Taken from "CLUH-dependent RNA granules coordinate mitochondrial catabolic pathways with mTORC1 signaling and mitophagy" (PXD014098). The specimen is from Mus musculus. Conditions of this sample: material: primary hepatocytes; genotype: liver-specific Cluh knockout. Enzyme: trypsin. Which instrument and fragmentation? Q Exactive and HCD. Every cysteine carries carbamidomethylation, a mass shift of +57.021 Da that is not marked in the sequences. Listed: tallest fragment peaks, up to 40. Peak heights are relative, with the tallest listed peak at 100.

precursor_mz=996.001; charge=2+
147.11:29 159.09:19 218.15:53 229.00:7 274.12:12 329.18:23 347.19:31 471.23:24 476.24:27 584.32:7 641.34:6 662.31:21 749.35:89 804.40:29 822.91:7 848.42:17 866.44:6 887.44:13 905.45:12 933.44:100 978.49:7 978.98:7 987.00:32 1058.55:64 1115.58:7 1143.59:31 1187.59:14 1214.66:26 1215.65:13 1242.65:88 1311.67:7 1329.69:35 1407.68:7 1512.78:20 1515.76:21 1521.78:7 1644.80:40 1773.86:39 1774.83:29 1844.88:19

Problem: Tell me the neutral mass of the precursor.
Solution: 1989.987 Da; that is (m/z − 1.00728) times 2.

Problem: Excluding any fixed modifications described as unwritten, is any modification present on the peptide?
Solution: No, none to report.

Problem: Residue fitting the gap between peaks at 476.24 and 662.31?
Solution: Taking the difference yields 186.07, in agreement with tryptophan (W), residue mass 186.08.

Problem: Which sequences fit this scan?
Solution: AQRDLGYEPLVSWEEAK
ID confidence: 99%

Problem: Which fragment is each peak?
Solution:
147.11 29 y1
159.09 19 immonium W
218.15 53 y2
229.00 7 unknown
274.12 12 SW internal
329.18 23 y3-H2O
347.19 31 y3
471.23 24 b4
476.24 27 y4
584.32 7 b5
641.34 6 b6
662.31 21 y5
749.35 89 y6
804.40 29 b7
822.91 7 b14++
848.42 17 y7
866.44 6 unknown
887.44 13 b15++
905.45 12 a8
933.44 100 b8
978.49 7 unknown
978.98 7 unknown
987.00 32 precursor-H2O++
1058.55 64 y9
1115.58 7 unknown
1143.59 31 b10
1187.59 14 y10
1214.66 26 unknown
1215.65 13 unknown
1242.65 88 b11
1311.67 7 b12-H2O
1329.69 35 b12
1407.68 7 y12
1512.78 20 unknown
1515.76 21 b13
1521.78 7 unknown
1644.80 40 b14
1773.86 39 b15
1774.83 29 unknown
1844.88 19 b16